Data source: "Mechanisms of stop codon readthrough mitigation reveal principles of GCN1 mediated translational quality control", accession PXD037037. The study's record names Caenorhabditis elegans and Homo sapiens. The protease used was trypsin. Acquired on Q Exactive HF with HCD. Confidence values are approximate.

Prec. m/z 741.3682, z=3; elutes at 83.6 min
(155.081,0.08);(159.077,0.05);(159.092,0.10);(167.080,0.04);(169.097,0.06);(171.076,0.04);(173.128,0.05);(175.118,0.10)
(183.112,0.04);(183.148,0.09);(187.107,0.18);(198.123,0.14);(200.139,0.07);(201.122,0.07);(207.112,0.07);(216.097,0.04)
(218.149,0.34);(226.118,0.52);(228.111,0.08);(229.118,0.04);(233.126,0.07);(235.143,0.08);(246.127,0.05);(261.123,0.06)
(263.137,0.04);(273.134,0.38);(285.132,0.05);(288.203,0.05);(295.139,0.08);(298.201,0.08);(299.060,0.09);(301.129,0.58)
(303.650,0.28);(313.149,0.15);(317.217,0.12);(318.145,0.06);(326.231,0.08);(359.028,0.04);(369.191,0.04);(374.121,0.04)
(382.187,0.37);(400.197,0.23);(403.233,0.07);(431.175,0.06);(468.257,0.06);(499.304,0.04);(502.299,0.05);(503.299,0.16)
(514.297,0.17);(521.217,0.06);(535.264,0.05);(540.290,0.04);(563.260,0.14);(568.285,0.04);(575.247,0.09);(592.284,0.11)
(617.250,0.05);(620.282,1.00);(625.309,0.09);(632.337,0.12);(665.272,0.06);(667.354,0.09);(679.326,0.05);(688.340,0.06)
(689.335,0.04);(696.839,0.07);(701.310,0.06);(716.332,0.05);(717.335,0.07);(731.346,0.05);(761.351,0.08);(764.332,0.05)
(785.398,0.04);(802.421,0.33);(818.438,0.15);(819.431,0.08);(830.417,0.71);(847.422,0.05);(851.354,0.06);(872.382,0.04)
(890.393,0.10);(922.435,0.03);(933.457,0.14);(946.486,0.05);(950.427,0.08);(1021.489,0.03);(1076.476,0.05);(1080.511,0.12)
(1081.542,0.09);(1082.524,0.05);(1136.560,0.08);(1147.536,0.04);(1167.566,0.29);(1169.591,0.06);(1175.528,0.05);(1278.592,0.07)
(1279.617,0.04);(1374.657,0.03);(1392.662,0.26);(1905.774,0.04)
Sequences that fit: {"HYVYGPLPQSFDK[Carboxymethyl]EWVAK": 0.75}
Ions assigned: 620.282 is b5+, 830.417 is b7+, 301.129 is b2+, 226.118 is int PQ, 273.134 is a2+, 382.187 is b3-H2O+, 218.149 is y2+, 802.421 is a7+, 1167.566 is y9+, 1392.662 is y11+, 400.197 is b3+, 503.299 is y4+, 818.438 is y6+, 313.149 is int PQS, 933.457 is y7+, 563.260 is b4+, 198.123 is int PQ-CO, 317.217 is y3+, 632.337 is y5+, 592.284 is a5+, 159.092 is immonium W, 575.247 is int PQSFD, 155.081 is int GP, 235.143 is int YV-CO, 295.139 is int PQS-H2O, 696.839 is y11++, 200.139 is y2-H2O+, 1278.592 is y10-NH3+, 717.335 is b6+, 201.122 is y2-NH3+, 431.175 is int DK[Carboxymethyl]E, 318.145 is int YGP, 617.250 is int DK[Carboxymethyl]EW, 535.264 is a4+, 216.097 is int QS, 263.137 is int YV, 689.335 is a6+, 1374.657 is y11-H2O+